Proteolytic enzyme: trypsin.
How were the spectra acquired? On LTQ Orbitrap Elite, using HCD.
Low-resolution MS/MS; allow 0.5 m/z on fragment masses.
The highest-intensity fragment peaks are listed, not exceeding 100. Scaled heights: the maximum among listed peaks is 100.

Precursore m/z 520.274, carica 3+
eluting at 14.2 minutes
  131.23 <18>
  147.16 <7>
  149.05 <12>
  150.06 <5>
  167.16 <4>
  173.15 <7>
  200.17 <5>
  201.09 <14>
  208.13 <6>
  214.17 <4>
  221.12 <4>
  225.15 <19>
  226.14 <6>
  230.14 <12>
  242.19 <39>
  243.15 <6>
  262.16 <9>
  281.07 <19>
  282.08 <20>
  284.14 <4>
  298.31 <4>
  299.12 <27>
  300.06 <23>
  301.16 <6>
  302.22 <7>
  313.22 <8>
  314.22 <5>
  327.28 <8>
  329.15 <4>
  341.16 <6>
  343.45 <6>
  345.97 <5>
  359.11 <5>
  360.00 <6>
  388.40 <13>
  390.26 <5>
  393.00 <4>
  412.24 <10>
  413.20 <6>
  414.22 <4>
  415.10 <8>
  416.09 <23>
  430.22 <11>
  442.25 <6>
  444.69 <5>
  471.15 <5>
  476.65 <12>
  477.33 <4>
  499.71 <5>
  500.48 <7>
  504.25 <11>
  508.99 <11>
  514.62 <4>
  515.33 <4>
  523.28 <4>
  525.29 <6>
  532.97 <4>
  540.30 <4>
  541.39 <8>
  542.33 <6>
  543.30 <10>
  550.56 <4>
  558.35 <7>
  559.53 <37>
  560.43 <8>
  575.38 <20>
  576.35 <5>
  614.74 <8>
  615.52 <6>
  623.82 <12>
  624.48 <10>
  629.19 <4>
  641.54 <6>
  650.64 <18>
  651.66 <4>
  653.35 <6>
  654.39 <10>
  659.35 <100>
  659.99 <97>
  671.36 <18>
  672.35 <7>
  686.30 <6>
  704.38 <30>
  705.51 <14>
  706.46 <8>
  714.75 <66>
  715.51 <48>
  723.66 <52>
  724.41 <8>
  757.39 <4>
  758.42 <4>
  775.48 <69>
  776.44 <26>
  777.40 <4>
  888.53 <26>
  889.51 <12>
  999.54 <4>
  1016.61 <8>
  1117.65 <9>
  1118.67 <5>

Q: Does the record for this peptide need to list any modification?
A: No, nothing to report.

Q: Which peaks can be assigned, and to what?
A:
147.16  y1+
214.17  a2+
225.15  b2-NH3+
242.19  b2+
262.16  y2+
313.22  b3+
388.40  y7++
390.26  y3+
442.25  b4+
504.25  y4+
508.99  y9++
525.29  b5-H2O+
543.30  b5+
558.35  y5-NH3+
559.53  y10++
575.38  y5+
623.82  y11++
653.35  b6-H2O+
654.39  b6-NH3+
659.35  y12++
671.36  b6+
672.35  b6+ iso1
704.38  y6+
705.51  y6+ iso1
723.66  y13++
775.48  y7+
776.44  y7+ iso1
888.53  y8+
889.51  y8+ iso1
1016.61  y9+
1117.65  y10+
1118.67  y10+ iso1

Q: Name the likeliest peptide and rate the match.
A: IQAETQIAEANKDK, 99%

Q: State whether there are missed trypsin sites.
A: The enzyme failed to cut after K12, giving a count of 1.

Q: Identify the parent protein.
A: Band 7 protein (Ccel_1382, B8I1D8, Ruminiclostridium cellulolyticum), residues 230 to 243.

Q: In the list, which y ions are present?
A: y1, y2, y3, y4, y5, y6, y7, y8, y9, y10, y11, y12 and y13.